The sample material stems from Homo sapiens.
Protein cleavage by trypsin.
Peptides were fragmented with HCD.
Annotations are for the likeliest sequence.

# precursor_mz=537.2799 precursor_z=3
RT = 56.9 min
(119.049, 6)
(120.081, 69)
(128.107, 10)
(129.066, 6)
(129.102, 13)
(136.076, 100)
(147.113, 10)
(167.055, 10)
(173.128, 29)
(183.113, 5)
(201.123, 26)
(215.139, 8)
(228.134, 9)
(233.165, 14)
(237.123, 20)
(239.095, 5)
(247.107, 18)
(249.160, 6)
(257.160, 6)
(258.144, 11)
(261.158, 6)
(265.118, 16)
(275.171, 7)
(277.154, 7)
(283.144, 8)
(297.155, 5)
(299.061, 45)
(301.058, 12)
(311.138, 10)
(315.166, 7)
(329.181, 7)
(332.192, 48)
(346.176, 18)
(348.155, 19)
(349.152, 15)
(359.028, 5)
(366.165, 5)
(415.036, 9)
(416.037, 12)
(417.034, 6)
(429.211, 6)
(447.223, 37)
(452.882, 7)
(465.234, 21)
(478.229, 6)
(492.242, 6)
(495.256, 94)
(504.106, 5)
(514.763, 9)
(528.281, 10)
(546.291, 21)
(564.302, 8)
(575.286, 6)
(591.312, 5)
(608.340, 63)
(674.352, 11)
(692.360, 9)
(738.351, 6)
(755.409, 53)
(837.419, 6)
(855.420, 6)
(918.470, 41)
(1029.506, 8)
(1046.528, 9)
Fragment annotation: 147.113 (y1), 275.171 (y2), 332.192 (y3), 495.256 (y4), 608.340 (y5), 755.409 (y6), 918.470 (y7), 1046.528 (y8), 201.123 (b2), 465.234 (b4), 564.302 (b5), 692.360 (b6), 855.420 (b7), 129.102 (y1-H2O), 257.160 (y2-H2O), 258.144 (y2-NH3), 315.166 (y3-NH3), 478.229 (y4-NH3), 591.312 (y5-NH3), 1029.506 (y8-NH3), 183.113 (b2-H2O), 346.176 (b3-H2O), 447.223 (b4-H2O), 546.291 (b5-H2O), 674.352 (b6-H2O), 837.419 (b7-H2O), 173.128 (a2), 228.134 (int(VQ)), 233.165 (int(FI-CO)), 237.123 (int(TY-CO)), 247.107 (int(TY-H2O)), 249.160 (int(IY-CO)), 261.158 (int(FI)), 265.118 (int(TY)), 277.154 (int(IY)), 283.144 (int(YF-CO)), 311.138 (int(YF)), 329.181 (int(TVQ)), 348.155 (int(TYT-H2O)), 349.152 (int(YGQ)), 366.165 (int(TYT)), 492.242 (int(YTVQ)), 120.081 (imm F), 136.076 (imm Y)
Proposed peptide: VTYTVQYFIYGQK
How sure: secure
Modifications: none
Molecular formula: C78H112N16O21
Monoisotopic mass: 1608.8188 Da
Mass error: -0.6 ppm
Intensity explained: 83%
From protein: Interleukin-20 receptor subunit alpha (IL20RA, Q9UHF4)
Protein positions: 67-79
Taxon: Homo sapiens
Residues whose order the peaks leave open: V1-T2, Y3-T4